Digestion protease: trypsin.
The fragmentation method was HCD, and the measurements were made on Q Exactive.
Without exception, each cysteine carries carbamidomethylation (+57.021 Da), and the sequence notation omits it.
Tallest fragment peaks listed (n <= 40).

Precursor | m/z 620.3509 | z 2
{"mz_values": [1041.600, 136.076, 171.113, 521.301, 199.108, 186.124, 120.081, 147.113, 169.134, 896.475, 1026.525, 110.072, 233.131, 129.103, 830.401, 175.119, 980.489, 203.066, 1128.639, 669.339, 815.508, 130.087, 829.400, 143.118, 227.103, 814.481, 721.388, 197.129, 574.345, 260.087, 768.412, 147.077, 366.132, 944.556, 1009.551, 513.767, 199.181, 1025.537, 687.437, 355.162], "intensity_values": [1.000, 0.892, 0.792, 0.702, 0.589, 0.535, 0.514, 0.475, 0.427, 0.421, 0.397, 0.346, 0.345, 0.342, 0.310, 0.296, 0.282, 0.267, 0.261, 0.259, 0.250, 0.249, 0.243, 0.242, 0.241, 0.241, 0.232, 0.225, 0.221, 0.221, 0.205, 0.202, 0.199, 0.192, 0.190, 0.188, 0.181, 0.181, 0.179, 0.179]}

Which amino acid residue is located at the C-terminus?
Lysine, i.e. K.

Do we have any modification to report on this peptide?
No.

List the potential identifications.
PTPEQLSNLIK (confidence 99%)

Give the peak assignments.
147.113  y1 +K
574.345  y5
687.437  y6 +L
815.508  y7 +Q
944.556  y8 +E
1041.600  y9 +P
521.301  y9(2+)
199.108  b2 +PT
980.489  b9
129.103  y1-H2O
130.087  y1-NH3
171.113  a2
355.162  int PEQ

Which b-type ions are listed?
b2 and b9.

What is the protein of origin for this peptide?
Trafficking protein particle complex subunit 8 (TRAPPC8, A0A8V0XGW0, Gallus gallus), residues 1339 to 1349.

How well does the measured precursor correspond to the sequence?
The calculated m/z is 620.3508, so the error is +0.2 ppm.